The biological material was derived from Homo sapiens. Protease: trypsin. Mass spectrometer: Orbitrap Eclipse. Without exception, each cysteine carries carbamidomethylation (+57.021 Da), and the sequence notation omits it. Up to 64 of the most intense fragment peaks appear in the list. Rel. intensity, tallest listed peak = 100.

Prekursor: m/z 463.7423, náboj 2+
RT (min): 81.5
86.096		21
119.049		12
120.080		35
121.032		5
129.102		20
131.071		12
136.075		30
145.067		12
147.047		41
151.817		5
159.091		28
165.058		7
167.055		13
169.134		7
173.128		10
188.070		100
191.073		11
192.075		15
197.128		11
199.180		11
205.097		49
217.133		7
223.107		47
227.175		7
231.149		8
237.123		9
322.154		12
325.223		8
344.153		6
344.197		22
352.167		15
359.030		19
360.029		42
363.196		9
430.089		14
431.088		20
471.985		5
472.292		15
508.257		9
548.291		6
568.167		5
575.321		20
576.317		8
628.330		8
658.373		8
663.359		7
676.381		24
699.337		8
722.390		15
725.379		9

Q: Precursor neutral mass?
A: It is 925.470 Da, since (m/z − 1.00728) × 2 gives that value.

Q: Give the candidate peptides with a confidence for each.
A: SYKPVFW
Chance of being right: 90%
Lower-ranked matches: none

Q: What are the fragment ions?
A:
205.097	y1
352.167	y2
548.291	y4
676.381	y5
575.321	b5
722.390	b6
223.107	a2
325.223	internal-KPV
344.197	internal-PVF
472.292	internal-KPVF
120.080	immonium F
136.075	immonium Y
159.091	immonium W

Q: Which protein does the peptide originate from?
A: Isoleucine--tRNA ligase, mitochondrial (IARS2, Q9NSE4), residues 239 to 245.

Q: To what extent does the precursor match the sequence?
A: Referenced to the computed m/z of 463.7422, the error is +0.3 ppm.

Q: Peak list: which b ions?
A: b5 and b6.